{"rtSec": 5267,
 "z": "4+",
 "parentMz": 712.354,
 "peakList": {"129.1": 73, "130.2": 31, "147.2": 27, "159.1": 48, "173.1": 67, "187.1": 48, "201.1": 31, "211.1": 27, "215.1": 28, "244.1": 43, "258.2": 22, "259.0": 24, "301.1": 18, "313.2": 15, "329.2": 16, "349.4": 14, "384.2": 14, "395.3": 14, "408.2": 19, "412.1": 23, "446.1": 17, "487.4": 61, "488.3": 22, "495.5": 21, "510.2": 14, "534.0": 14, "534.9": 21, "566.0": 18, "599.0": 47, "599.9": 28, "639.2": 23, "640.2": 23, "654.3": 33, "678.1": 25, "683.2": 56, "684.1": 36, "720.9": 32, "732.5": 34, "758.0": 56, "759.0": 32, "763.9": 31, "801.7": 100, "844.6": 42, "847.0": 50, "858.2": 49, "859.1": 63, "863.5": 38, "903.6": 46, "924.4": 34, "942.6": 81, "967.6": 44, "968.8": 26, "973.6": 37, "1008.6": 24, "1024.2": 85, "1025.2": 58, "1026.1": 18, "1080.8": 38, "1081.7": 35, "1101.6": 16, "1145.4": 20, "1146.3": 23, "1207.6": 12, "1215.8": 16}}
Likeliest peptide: AGEGNEEISNMIHSYIKEIEDLRAK (confidence 0.99)
Formula: C121H196N34O43S
Cleavages seen: 13 of 24
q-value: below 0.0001
From protein: Kinesin-like protein KIF21A (Kif21a, Q9QXL2)
Measured neutral mass: 2845.387 Da
Stretches of unproven order: A1-G2, G4-E6, N10-M11, H13-I16, I19-D21, L22-A24
Peak identities:
- y1, 147.2
- y4, 487.4
- y7, 844.6
- y8, 973.6
- y9, 1101.6
- y13 2+, 801.7
- y13 3+, 534.9
- y14 2+, 858.2
- y16 3+, 654.3
- y17 2+, 1024.2
- y18 2+, 1080.8
- y18 3+, 720.9
- y19 2+, 1145.4
- y19 3+, 763.9
- b2, 129.1
- b3, 258.2
- b5-NH3, 412.1
- y4 M+1, 488.3

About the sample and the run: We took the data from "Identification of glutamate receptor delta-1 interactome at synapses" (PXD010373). Sample: Mus musculus. Sample details: strain: Swiss; material: brain synaptic membrane fraction; time: postnatal day 15; extract: immunoprecipitation, on-bead tryptic digest. Proteolysis was carried out with trypsin. The measurements used Orbitrap Fusion Lumos as the mass spectrometer and HCD for fragmentation. Fragment masses are of low resolution, good to about 0.5 m/z.